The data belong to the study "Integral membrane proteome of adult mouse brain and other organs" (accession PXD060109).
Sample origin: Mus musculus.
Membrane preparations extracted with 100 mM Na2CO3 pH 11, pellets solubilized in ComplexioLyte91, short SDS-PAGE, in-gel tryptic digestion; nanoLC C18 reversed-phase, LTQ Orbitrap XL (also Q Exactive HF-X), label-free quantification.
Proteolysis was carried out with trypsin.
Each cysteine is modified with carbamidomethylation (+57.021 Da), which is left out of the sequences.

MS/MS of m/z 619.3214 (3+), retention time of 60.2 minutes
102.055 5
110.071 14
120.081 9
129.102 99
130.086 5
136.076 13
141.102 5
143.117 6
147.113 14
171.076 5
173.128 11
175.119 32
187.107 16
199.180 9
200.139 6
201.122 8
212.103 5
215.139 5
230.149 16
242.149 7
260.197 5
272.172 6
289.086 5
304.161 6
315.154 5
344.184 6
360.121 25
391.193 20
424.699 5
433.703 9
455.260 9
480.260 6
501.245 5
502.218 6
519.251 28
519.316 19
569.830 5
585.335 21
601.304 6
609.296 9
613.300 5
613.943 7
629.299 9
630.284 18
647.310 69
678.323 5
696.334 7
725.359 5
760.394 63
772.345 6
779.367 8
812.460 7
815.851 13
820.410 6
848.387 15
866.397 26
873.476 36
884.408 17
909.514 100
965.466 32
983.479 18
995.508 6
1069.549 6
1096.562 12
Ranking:
- ITHQESTSVLLQQSER | 99%
Chemical formula: C77H130N24O29; Error: -0.6 ppm; Matched intensity: 49%; Backbone bonds with an ion: 12 of 15; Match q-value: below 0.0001; Species: Mus musculus
Fragment matches:
102.055 5 immonium E
110.071 14 immonium H
120.081 9 none
129.102 99 none
130.086 5 none
136.076 13 none
141.102 5 none
143.117 6 none
147.113 14 none
171.076 5 none
173.128 11 none
175.119 32 y1
187.107 16 int(SV)
199.180 9 none
200.139 6 none
201.122 8 none
212.103 5 none
215.139 5 b2
230.149 16 none
242.149 7 int(LQ)
260.197 5 none
272.172 6 none
289.086 5 none
304.161 6 y2
315.154 5 y5-H2O(2+)
344.184 6 none
360.121 25 none
391.193 20 y3
424.699 5 none
433.703 9 b8-H2O(2+)
455.260 9 none
480.260 6 b4
501.245 5 y4-H2O
502.218 6 none
519.251 28 y4
519.316 19 none
569.830 5 none
585.335 21 none
601.304 6 none
609.296 9 b5
613.300 5 none
613.943 7 none
629.299 9 y5-H2O
630.284 18 y5-NH3
647.310 69 y5
678.323 5 b6-H2O
696.334 7 b6
725.359 5 none
760.394 63 y6
772.345 6 none
779.367 8 b7-H2O
812.460 7 none
815.851 13 none
820.410 6 none
848.387 15 none
866.397 26 b8-H2O
873.476 36 y7
884.408 17 b8
909.514 100 none
965.466 32 b9-H2O
983.479 18 b9
995.508 6 none
1069.549 6 none
1096.562 12 b10